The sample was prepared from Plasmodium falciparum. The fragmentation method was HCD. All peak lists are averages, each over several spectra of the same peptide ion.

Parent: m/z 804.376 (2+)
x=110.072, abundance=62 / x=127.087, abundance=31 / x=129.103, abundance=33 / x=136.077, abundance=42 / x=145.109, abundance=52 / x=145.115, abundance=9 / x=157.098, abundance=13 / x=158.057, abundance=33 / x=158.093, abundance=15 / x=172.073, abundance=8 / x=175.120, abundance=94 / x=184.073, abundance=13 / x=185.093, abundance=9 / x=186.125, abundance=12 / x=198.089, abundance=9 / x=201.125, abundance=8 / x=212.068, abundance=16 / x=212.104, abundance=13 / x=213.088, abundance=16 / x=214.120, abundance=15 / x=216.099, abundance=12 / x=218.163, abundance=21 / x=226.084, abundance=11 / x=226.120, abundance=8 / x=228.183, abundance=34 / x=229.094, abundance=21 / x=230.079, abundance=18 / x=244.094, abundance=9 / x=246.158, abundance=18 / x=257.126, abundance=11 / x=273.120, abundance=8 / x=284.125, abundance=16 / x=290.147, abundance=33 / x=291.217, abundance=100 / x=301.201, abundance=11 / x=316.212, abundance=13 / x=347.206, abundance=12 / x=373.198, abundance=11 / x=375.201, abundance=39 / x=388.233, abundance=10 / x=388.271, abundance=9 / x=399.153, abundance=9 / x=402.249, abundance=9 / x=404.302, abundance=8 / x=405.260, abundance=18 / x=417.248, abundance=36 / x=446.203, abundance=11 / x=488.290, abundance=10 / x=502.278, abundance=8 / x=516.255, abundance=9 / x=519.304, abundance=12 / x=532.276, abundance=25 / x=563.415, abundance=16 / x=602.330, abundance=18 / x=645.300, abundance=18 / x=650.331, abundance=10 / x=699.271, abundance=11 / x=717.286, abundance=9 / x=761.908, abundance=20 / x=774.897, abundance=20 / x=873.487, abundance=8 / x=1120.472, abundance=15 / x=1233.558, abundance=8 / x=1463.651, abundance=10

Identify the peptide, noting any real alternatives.
  [+144.1021]-TEINMNNDDIER	firm

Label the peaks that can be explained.
m/z 145.109: tag ion
m/z 158.093: y1-NH3
m/z 175.120: y1
m/z 218.163: a1
m/z 246.158: b1
m/z 347.206: a2
m/z 375.201: b2
m/z 417.248: y3
m/z 488.290: b3
m/z 532.276: y4
m/z 602.330: b4
m/z 1120.472: y9
m/z 1233.558: y10

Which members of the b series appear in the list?
b1, b2, b3 and b4.

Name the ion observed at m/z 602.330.
Ion: b4. m/z: 602.330. Corresponds to the first 4 residues (TEIN), charge 1+.

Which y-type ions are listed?
y1, y3, y4, y9 and y10.